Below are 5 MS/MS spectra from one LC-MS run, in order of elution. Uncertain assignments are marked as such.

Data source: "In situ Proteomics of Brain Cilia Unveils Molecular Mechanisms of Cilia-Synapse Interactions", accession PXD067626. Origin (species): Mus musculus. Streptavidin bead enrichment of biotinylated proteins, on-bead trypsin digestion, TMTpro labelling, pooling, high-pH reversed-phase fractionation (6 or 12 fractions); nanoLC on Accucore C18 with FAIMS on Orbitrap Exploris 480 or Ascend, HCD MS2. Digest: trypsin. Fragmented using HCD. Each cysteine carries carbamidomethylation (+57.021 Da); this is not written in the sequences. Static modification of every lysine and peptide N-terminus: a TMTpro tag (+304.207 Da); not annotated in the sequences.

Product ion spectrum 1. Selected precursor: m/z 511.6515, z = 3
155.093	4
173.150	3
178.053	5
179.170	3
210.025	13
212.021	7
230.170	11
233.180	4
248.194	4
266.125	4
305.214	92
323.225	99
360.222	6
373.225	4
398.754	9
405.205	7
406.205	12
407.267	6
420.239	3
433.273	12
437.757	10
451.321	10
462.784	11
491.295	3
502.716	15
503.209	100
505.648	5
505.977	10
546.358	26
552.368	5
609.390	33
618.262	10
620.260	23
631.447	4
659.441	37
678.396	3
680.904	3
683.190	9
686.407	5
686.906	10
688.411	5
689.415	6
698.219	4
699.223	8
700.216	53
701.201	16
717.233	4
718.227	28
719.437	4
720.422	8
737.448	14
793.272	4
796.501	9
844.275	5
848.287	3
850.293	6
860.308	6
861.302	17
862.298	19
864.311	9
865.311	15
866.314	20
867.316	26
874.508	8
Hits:
1. QLIHQGTK: 99%
Assignments:
| m/z | ion |
|---|---|
| 305.214 | intact tag |
| 659.441 | b3 |
| 609.390 | y3 |
| 546.358 | b2 |
| 737.448 | y4 |
| 433.273 | b1 |
| 462.784 | b5++ |
| 451.321 | y1 |
| 505.977 | precursor-NH3+++ |
| 437.757 | y5++ |
| 398.754 | b4++ |
| 796.501 | b4 |
| 720.422 | y4-NH3 |
| 874.508 | y5 |
| 360.222 | y4-H2O++ |
| 552.368 | y2 |
| 505.648 | precursor-H2O+++ |
| 631.447 | a3 |
| 719.437 | y4-H2O |
| 491.295 | b6++ |

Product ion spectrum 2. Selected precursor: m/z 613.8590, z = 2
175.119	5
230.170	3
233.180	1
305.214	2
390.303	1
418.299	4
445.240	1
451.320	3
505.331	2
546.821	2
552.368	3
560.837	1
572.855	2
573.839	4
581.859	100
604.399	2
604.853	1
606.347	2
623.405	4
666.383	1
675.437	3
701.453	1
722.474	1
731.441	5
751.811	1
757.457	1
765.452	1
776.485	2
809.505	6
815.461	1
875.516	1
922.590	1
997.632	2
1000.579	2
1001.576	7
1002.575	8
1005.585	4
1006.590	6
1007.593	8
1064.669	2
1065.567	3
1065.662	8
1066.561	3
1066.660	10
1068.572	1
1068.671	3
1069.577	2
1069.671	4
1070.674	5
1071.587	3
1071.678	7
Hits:
1. TM[Oxidation]LVSSLR: 50%
Assignments:
| m/z | ion |
|---|---|
| 581.859 | precursor-CH4SO++ |
| 175.119 | y1 |
| 305.214 | intact tag |
| 666.383 | b3 |
| 604.853 | precursor-H2O++ |
| 757.457 | y7-CH4SO |
| 765.452 | b4 |
| 701.453 | b4-CH4SO |
| 875.516 | b6-CH4SO |
| 445.240 | y4-NH3 |

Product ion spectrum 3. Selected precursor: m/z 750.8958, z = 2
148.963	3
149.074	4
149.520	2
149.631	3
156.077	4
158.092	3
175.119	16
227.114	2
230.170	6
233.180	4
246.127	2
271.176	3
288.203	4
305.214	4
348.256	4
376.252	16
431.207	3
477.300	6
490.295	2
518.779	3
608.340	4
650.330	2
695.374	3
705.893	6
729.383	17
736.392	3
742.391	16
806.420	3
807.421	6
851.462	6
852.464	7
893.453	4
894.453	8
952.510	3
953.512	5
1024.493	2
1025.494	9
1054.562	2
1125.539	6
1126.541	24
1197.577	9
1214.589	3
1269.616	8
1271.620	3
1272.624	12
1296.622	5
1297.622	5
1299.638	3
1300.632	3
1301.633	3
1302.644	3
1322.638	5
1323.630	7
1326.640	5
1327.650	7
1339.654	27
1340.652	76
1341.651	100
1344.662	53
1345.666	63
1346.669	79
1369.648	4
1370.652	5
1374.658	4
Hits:
1. ATMSGVTTCLR: 90%
Assignments:
| m/z | ion |
|---|---|
| 376.252 | b1 |
| 175.119 | y1 |
| 477.300 | b2 |
| 851.462 | b6 |
| 1125.539 | y10 |
| 893.453 | y8 |
| 608.340 | b3 |
| 348.256 | a1 |
| 305.214 | intact tag |
| 288.203 | y2 |
| 952.510 | b7 |
| 431.207 | y3-NH3 |
| 695.374 | b4 |
| 271.176 | y2-NH3 |
| 158.092 | y1-NH3 |
| 806.420 | y7 |
| 1024.493 | y9 |
| 650.330 | y5 |

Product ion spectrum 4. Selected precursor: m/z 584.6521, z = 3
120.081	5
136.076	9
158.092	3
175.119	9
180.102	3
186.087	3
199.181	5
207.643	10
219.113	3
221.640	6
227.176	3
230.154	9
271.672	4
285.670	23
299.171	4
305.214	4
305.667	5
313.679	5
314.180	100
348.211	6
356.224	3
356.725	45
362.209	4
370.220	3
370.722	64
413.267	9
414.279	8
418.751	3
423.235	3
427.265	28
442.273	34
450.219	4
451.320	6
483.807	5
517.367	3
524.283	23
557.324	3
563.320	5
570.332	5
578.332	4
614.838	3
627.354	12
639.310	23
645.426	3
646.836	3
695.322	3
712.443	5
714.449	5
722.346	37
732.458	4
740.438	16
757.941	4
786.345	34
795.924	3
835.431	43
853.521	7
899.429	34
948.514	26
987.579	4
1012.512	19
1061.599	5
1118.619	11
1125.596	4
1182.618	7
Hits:
1. HQGLLLM[Oxidation]DTTFR: 99%
Assignments:
| m/z | ion |
|---|---|
| 314.180 | b3++ |
| 370.722 | b4++ |
| 835.431 | y7-CH4SO |
| 722.346 | y6-CH4SO |
| 899.429 | y7 |
| 786.345 | y6 |
| 442.273 | b1 |
| 427.265 | b5++ |
| 948.514 | y8-CH4SO |
| 639.310 | y5 |
| 285.670 | b2++ |
| 524.283 | y4 |
| 1012.512 | y8 |
| 740.438 | b4 |
| 627.354 | b3 |
| 1118.619 | y10-CH4SO |
| 175.119 | y1 |
| 414.279 | a1 |
| 853.521 | b5 |
| 1182.618 | y10 |
| 221.640 | b1++ |
| 712.443 | a4 |
| 305.667 | b3-NH3++ |
| 570.332 | b2 |
| 1061.599 | y9-CH4SO |
| 563.320 | precursor-CH4SO+++ |
| 120.081 | F immonium |
| 199.181 | internal-LL-CO |
| 483.807 | b6++ |
| 450.219 | y7++ |
| 299.171 | internal-QGL |
| 362.209 | b4-NH3++ |
| 1125.596 | y9 |
| 305.214 | intact tag |
| 423.235 | y3 |
| 614.838 | b8++ |
| 557.324 | b7++ |
| 158.092 | y1-NH3 |
| 646.836 | y11-H2O++ |
| 186.087 | internal-QG |
| 227.176 | internal-LL |
| 418.751 | b5-NH3++ |

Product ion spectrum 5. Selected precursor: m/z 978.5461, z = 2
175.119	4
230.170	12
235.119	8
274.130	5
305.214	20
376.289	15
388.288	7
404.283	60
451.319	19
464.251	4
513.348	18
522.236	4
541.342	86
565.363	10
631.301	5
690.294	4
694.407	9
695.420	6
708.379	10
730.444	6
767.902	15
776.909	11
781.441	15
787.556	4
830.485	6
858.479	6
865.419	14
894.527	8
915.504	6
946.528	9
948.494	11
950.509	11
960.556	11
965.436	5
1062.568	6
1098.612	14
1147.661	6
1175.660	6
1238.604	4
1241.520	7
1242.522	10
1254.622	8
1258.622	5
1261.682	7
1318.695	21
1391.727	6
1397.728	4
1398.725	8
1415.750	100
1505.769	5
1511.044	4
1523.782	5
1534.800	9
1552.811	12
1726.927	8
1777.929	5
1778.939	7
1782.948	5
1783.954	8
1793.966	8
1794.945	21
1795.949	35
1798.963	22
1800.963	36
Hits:
1. VHPGYGFLSENK: 99%
Assignments:
| m/z | ion |
|---|---|
| 1415.750 | y10 |
| 541.342 | b2 |
| 404.283 | b1 |
| 1318.695 | y9 |
| 305.214 | intact tag |
| 451.319 | y1 |
| 513.348 | a2 |
| 781.441 | y4 |
| 767.902 | y11-H2O++ |
| 376.289 | a1 |
| 1098.612 | y7 |
| 1552.811 | y11 |
| 776.909 | y11++ |
| 565.363 | y2 |
| 708.379 | y10++ |
| 694.407 | y3 |
| 1534.800 | y11-H2O |
| 1398.725 | y10-NH3 |
| 235.119 | internal-HP |
| 894.527 | y5 |
| 1261.682 | y8 |
| 830.485 | a5 |
| 1062.568 | b7 |
| 1391.727 | b10 |
| 1147.661 | a8 |
| 858.479 | b5 |
| 915.504 | b6 |
| 695.420 | b4 |
| 1175.660 | b8 |
| 1505.769 | b11 |
| 1397.728 | y10-H2O |
| 522.236 | internal-PGYGF |